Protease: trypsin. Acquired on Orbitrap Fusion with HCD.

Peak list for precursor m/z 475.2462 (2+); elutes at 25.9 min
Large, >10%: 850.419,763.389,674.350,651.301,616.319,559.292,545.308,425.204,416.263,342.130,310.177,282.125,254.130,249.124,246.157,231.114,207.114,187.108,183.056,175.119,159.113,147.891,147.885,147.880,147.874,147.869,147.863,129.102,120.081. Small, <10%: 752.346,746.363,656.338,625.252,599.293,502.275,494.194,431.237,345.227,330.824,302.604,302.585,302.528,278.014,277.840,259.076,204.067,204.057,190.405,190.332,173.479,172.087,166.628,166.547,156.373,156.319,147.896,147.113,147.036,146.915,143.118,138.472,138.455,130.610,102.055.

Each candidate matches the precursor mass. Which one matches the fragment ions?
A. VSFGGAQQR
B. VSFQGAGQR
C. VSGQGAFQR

VSFGGAQQR, candidate A. Count of matched b and y ions: 8 for A, 6 for B and 4 for C.

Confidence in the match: 0.99
Labelled peaks: imm F (120.081), a2 (159.113), y1 (175.119), b2 (187.108), y3 (431.237), y4 (502.275), y5 (559.292), y6-NH3 (599.293), y6 (616.319), y7-NH3 (746.363), y7 (763.389), y8 (850.419)
Looks chimeric with: EFEEAVAR/2 at m/z 475.73, with y2 (246.157), y3 (345.227), y4 (416.263), y5 (545.308), y6 (674.350)